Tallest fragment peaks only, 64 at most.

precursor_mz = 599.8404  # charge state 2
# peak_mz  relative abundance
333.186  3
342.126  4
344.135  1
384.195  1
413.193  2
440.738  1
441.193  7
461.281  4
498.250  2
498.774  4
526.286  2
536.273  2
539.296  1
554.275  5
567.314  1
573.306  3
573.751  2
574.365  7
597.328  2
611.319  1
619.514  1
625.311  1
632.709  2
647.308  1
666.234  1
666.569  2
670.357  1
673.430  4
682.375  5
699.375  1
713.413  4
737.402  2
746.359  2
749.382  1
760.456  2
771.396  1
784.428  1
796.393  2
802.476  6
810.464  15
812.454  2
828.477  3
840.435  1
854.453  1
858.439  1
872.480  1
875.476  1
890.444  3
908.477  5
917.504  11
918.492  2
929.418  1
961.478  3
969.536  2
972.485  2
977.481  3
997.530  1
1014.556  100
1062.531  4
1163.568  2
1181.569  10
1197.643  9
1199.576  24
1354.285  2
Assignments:
m/z 333.186: y2
m/z 342.126: internal PDE
m/z 344.135: internal DEV
m/z 441.193: internal PDEV
m/z 461.281: y3
m/z 498.774: y8-H2O²⁺
m/z 554.275: internal PDEVI
m/z 574.365: y4
m/z 625.311: b6
m/z 673.430: y5
m/z 682.375: internal PDEVIK
m/z 802.476: y6
m/z 917.504: y7
m/z 918.492: y7 iso1
m/z 997.530: y8-NH3
m/z 1014.556: y8
Sequence: AIPDEVIKKW - 99%
Modifications: none | Formula: C57H91N13O15 | Theoretical neutral mass: 1197.6758 Da | Precursor error: -7.9 ppm | Cleavages seen: 7 of 9 | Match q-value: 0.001 | Neutral mass: 1197.666 Da | Order taken from the database: A1-I2, K9-W10

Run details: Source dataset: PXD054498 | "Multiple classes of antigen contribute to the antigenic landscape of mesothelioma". The material is from Homo sapiens. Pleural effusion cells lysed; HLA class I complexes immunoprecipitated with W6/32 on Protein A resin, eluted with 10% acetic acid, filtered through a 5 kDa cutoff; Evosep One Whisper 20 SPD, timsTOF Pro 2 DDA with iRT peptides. Sample conditions: material: pleural effusion cells; clinical group: epithelioid malignant pleural mesothelioma; extract: HLA class I peptides (W6/32 immunoprecipitation). Data were acquired on peptides that had not been treated with a protease. MS instrument: Bruker Daltonics timsTOF series.